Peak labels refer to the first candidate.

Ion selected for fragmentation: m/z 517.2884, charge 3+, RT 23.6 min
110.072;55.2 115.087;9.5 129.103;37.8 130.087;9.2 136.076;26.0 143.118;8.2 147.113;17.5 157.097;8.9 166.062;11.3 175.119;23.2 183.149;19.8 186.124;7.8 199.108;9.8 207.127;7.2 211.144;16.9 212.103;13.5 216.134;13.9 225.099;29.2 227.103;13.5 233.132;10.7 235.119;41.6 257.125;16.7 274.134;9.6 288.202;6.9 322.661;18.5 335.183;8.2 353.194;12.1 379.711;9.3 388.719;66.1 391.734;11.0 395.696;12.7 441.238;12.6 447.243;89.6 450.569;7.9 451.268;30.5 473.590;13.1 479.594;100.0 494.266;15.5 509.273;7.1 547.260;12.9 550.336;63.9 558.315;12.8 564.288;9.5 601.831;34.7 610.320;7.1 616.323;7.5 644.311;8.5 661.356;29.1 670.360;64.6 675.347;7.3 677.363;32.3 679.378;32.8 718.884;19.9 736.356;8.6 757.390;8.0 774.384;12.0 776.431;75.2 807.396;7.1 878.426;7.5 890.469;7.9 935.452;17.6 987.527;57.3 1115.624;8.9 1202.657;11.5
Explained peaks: y(1) +R at 175.119; y(2) +L at 288.202; y(3) +Y at 451.268; y(4) +V at 550.336; y(5) +E at 679.378; y(6) +P at 776.431; y(6)++ at 388.719; y(7) +N at 890.469; y(8) +P at 987.527; y(8)++ at 494.266; y(9) +K at 1115.624; y(9)++ at 558.315; y(10) +S at 1202.657; y(10)++ at 601.831; y(11)++ +H at 670.360; y(11)+++ at 447.243; y(12)++ +P at 718.884; y(12)+++ at 479.594; b(2) +LP at 211.144; y(6)-H2O++ at 379.711; a(2) at 183.149; internal PE-CO at 199.108; internal PH-CO at 207.127; internal PN at 212.103; internal SK at 216.134; internal HS at 225.099; internal PE at 227.103; internal PH at 235.119; internal HSK-H2O at 335.183; internal HSK at 353.194; immonium H at 110.072; immonium Y at 136.076
Suggested sequence: LPHSKPNPEVYLR, high, 99%
Modifications: none
Monoisotopic mass: 1548.8413 Da
Precursor error: +1.4 ppm
Matched intensity: 71%
Source protein: Hexitol phosphatase HxpB (hxpB, A0A6L9JWP2)
Species: Photorhabdus laumondii
Probably mixed in: RFPSAGSAYTYAQK (3+), giving y(1) at 147.113; y(4) at 509.273; y(5) at 610.320; b(6) at 616.323; b(8) at 774.384

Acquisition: Source species: Photorhabdus laumondii. Cleaved with trypsin. Acquisition instrument: Q Exactive.